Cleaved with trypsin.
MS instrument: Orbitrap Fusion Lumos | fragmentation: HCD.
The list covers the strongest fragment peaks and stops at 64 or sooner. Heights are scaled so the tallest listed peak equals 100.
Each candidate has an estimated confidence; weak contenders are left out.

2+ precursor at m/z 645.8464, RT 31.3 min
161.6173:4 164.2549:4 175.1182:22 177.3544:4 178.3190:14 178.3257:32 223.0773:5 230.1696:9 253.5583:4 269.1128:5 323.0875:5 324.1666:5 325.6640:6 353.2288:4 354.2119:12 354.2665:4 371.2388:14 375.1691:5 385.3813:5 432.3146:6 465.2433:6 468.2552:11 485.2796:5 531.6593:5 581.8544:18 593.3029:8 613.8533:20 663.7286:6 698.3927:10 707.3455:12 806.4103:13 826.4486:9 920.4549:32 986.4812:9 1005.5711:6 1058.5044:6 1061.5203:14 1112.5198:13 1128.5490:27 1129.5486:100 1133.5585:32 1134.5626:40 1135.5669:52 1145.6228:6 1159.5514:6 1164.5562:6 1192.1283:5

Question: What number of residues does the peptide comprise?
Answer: 9 amino acid residues.

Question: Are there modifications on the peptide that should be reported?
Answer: Yes, record a TMTpro tag on the N-terminus and carbamidomethylation on C1.

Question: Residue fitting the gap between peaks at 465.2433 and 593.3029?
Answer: The peaks are 128.0596 apart, matching glutamine (Q) with residue mass 128.0586.

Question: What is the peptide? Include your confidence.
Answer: [TMTpro]-C[Carbamidomethyl]QGGVNPVR [0.99]

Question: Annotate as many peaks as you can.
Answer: b6 at 920.4549, y1 at 175.1182, y3 at 371.2388, b5 at 806.4103, b4 at 707.3455, y3-NH3 at 354.2119, y4-NH3 at 468.2552, y7 at 698.3927, y8 at 826.4486, b2 at 593.3029, b1 at 465.2433, y4 at 485.2796, y3-H2O at 353.2288

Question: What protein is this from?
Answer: Sortilin (SORT1, Q99523), residues 723 to 731.

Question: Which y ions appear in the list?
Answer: y1, y3, y4, y7 and y8.